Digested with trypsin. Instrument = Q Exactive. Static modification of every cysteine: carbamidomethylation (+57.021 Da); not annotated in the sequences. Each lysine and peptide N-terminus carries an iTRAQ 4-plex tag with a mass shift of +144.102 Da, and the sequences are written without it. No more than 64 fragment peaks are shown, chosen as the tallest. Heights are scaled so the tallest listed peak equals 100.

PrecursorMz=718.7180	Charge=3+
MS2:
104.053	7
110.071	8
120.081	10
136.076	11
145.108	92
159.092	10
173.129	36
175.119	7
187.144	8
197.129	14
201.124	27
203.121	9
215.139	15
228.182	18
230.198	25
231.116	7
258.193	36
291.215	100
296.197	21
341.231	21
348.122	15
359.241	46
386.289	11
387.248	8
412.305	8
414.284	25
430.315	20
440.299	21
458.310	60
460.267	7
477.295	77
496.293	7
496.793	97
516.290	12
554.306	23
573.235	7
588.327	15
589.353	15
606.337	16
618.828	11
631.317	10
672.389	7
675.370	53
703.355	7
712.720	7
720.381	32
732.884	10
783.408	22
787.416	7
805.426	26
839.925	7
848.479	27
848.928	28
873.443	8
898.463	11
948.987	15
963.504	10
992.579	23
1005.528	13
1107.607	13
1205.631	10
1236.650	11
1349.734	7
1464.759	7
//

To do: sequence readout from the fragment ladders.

The precursor appears at m/z 718.7180 with charge 3+; its neutral mass is 2153.132 Da.

Reading from the C-terminal end, the y series starts at water plus a proton (19.018):
y1 291.215: +272.197 = K(+144.10)
y2 477.295: +186.080 = W
y3 606.337: +129.042 = E
y4 720.381: +114.044 = N
y5 992.579: +272.198 = K(+144.10)
y6 1107.607: +115.028 = D
y7 1236.650: +129.043 = E
y8 1349.734: +113.084 = L/I
y9 1464.759: +115.025 = D
Between the last y ion and the whole peptide (MH+): 689.38 = an open gap

We read the b series from the N-terminus, starting from a proton (1.007):
b1 258.193: +257.186 = L/I with the terminal +144.10
b2 359.241: +101.048 = T
b3 458.310: +99.069 = V
b4 589.353: +131.043 = M
b6 805.426: +216.073 = a gap consistent with D + T, or E + S

Joining the ladders at b 589.353 and y 1464.759: 101.03 = T

Record: peptide LTVMTDLEDKNEWK, matched; mass 2153.140 Da, calculated. These steps cannot tell L from I.

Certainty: secure
Fragment matches:
291.215	y1
477.295	y2
606.337	y3
720.381	y4
992.579	y5
496.793	y5²⁺
1107.607	y6
554.306	y6²⁺
1236.650	y7
618.828	y7²⁺
1349.734	y8
675.370	y8²⁺
1464.759	y9
732.884	y9²⁺
783.408	y10²⁺
848.928	y11²⁺
898.463	y12²⁺
948.987	y13²⁺
258.193	b1
359.241	b2
458.310	b3
589.353	b4
805.426	b6
460.267	y2-NH3
588.327	y3-H2O
703.355	y4-NH3
839.925	y11-H2O²⁺
341.231	b2-H2O
440.299	b3-H2O
672.389	b5-H2O
787.416	b6-H2O
230.198	a1
430.315	a3
712.720	precursor-H2O³⁺
173.129	int. TV-CO
201.124	int. TV
203.121	int. VM-CO
231.116	int. VM
348.122	int. MTD
387.248	int. KN
516.290	int. KNE
631.317	int. EDKN
104.053	M immonium
159.092	W immonium
145.108	tag ion